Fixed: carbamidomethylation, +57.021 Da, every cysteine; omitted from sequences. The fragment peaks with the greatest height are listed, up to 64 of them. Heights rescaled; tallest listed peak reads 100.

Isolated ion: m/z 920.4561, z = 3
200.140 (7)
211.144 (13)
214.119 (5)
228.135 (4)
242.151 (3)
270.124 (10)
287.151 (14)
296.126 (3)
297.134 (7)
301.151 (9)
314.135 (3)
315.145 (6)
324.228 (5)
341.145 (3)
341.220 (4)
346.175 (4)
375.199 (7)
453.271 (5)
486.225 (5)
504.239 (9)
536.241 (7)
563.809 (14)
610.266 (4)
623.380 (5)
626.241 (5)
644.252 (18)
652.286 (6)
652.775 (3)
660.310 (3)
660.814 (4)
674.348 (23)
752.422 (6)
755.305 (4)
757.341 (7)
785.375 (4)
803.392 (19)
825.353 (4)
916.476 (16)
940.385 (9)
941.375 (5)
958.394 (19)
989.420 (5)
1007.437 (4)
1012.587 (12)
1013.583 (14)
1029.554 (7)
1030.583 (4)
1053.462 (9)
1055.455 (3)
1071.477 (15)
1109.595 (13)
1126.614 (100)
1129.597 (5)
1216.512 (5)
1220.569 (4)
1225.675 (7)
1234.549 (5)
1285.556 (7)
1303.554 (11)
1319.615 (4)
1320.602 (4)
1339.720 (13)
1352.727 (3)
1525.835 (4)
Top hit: QWPTDGSADLYSVNVPLIEGLENNK
Posterior probability: 99%
Modified residues: none
Formula: C122H187N31O42
Calculated mass: 2758.3450 Da
Precursor mass error: +0.5 ppm
Matched intensity: 71%
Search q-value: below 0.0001
Annotation:
int PL 211.144
int VN 214.119
a2 287.151
int PTD-H2O 296.126
b2-H2O 297.134
int SVN 301.151
int PTD 314.135
b2 315.145
int PLI 324.228
y3 375.199
int PLIE 453.271
y4-H2O 486.225
y4 504.239
y10++ 563.809
b5-H2O 610.266
int PLIEGL 623.380
y6 674.348
b7-NH3 755.305
y7-H2O 785.375
y7 803.392
b8-H2O 825.353
y8 916.476
b9-H2O 940.385
b9-NH3 941.375
b9 958.394
y9 1029.554
b10-H2O 1053.462
b10 1071.477
y10-NH3 1109.595
y10 1126.614
y11 1225.675
b11 1234.549
b12-H2O 1303.554
y12 1339.720
y14 1525.835

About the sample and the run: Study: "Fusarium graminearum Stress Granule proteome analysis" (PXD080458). The sample under study is from Fusarium graminearum. Experimental condition: extract: stress granule-enriched fraction. The sample was digested using trypsin. The instrument in this experiment was Q Exactive.